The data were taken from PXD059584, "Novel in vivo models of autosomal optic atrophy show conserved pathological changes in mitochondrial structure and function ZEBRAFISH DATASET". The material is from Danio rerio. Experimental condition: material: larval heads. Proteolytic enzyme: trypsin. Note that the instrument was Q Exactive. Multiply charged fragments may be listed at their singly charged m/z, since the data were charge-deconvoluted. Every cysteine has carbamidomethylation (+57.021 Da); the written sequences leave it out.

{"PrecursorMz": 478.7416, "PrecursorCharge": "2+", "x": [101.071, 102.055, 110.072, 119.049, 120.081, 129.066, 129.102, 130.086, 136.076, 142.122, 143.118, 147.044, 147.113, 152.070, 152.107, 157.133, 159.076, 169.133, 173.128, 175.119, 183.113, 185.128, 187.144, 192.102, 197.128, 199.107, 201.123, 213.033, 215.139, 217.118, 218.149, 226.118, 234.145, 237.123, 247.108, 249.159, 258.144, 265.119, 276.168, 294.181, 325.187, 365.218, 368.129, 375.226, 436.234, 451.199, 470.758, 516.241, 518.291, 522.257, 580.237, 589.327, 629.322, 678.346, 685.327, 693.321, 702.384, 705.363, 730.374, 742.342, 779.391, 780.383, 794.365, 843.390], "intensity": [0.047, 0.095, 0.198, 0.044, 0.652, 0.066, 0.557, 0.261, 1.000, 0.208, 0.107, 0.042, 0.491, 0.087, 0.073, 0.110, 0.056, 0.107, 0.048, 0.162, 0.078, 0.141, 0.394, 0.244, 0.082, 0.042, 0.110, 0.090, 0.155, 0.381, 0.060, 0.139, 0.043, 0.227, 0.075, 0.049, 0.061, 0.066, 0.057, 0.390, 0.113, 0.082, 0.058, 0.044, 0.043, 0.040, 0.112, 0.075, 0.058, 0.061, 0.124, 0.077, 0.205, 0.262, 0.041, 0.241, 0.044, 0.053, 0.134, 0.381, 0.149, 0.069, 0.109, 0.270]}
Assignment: LTGYM(ox)VEK, 0.50 / ITGYM(ox)VEK, 0.50
Fragment annotation (best match): Imm-E (102.06) | y1-H2O (129.10) | y1-NH3 (130.09) | Imm-Y (136.08) | y1 (147.11) | a2 (187.14) | b2-H2O (197.13) | b2 (215.14) | y2-H2O (258.14) | int GYM(ox) (368.13) | y3 (375.23) | y4 (522.26) | y6-CH4SO (678.35) | y5 (685.33) | y6 (742.34) | y7-CH4SO (779.39) | y7 (843.39)